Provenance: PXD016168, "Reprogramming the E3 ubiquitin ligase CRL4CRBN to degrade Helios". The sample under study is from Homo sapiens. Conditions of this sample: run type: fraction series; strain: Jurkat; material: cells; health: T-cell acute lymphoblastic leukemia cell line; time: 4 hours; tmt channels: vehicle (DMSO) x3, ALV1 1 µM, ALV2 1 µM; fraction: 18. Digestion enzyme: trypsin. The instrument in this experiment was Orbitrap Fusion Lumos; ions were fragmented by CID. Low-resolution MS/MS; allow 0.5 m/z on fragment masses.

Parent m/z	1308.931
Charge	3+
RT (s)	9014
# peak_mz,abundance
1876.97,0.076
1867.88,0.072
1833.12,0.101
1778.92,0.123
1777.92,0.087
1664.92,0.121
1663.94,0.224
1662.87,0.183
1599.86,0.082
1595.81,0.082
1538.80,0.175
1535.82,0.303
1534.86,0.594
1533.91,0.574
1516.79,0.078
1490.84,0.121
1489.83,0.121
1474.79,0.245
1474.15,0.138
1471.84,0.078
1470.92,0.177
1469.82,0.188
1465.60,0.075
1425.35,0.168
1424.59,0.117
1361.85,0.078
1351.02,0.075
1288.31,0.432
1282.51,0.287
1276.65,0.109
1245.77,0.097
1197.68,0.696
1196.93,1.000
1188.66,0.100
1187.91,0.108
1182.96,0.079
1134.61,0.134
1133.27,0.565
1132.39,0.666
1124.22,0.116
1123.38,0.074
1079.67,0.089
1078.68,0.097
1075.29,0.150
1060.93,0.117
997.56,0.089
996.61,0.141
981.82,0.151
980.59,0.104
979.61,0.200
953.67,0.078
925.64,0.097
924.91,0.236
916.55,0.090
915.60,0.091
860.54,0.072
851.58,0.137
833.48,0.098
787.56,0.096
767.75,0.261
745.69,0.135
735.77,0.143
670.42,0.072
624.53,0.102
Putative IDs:
1) [TMT6plex]-GGYYYYHNLETQEGGWDEPPNFVQNSM[Oxidation]QLSR	99%
Formula: C172[13C]4H247N44[15N]O56S
Theoretical neutral mass: 3923.7689 Da
Share of listed intensity explained: 48%
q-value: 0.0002
Observed mass: 3923.771 Da
Fragment annotation: 851.58 (y7) | 979.61 (y8) | 1078.68 (y9) | 1533.91 (y13) | 767.75 (y13²⁺) | 1662.87 (y14) | 1777.92 (y15) | 670.42 (b4) | 833.48 (b5) | 996.61 (b6) | 624.53 (b8²⁺) | 1489.83 (b10) | 745.69 (b10²⁺) | 981.82 (b15²⁺) | 1132.39 (b17²⁺) | 1196.93 (b18²⁺) | 1351.02 (b21²⁺) | 1424.59 (b22²⁺) | 1474.15 (b23²⁺) | 1516.79 (y13-NH3) | 1876.97 (a14) | 980.59 (y8 M+1) | 997.56 (b6 M+1) | 1490.84 (b10 M+1) | 1534.86 (y13 M+1) | 1663.94 (y14 M+1)